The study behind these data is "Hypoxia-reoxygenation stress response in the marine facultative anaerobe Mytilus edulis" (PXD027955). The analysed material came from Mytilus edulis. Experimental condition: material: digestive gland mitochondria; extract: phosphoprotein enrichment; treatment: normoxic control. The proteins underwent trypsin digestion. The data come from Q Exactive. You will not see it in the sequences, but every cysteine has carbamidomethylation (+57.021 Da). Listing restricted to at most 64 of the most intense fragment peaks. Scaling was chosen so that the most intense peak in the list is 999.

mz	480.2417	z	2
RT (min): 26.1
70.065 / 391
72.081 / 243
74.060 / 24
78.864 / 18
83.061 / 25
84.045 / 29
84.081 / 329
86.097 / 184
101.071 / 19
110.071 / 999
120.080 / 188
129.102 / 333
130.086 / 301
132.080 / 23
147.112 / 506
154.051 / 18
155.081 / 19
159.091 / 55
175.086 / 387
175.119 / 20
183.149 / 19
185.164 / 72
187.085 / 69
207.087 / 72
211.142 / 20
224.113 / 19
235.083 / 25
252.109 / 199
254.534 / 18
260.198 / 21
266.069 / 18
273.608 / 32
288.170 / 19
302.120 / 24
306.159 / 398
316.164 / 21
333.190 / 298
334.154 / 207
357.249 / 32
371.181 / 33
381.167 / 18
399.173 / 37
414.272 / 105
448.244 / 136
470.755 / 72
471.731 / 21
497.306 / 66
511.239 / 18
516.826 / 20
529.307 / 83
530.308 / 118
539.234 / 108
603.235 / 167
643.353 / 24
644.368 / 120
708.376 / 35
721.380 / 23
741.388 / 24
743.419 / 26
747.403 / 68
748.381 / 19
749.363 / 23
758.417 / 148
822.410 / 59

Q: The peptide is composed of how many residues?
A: 8 amino acid residues.

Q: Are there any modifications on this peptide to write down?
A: Yes, this peptide carries oxidation on M4.

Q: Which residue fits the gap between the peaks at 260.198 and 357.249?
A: They sit 97.051 apart, and that matches proline (P) (residue mass 97.053).

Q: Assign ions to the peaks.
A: 147.112: y1 +K, 260.198: y2 +L, 357.249: y3 +P, 414.272: y4 +G, 708.376: y6 +FM(ox), 822.410: y7 +N, 252.109: b2 +HN, 399.173: b3 +F, 273.608: b4(2+) +M(ox), 603.235: b5 +G, 302.120: b5(2+), 129.102: y1-18, 130.086: y1-17, 497.306: y5-64, 758.417: y7-64, 235.083: b2-17, 381.167: b3-18, 539.234: b5-64, 224.113: a2, 371.181: a3, 448.244: p-64(2+), 471.731: p-17(2+), 155.081: GP internal, 183.149: PL-28 internal, 211.142: PL internal, 70.065: immonium P, 84.081: immonium K-17, 86.097: immonium L/I, 110.071: immonium H, 120.080: immonium F

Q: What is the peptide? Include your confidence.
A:
1. HNFM(ox)GPLK (prob. 99%)

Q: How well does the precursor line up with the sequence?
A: Error -0.7 ppm vs. calculated m/z 480.2420.

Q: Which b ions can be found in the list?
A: b2, b3, b4 and b5.

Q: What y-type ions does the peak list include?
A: y1, y2, y3, y4, y6 and y7.

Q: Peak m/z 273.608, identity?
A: m/z 273.608 = b4(2+); the first 4 residues (HNFM), charge 2+.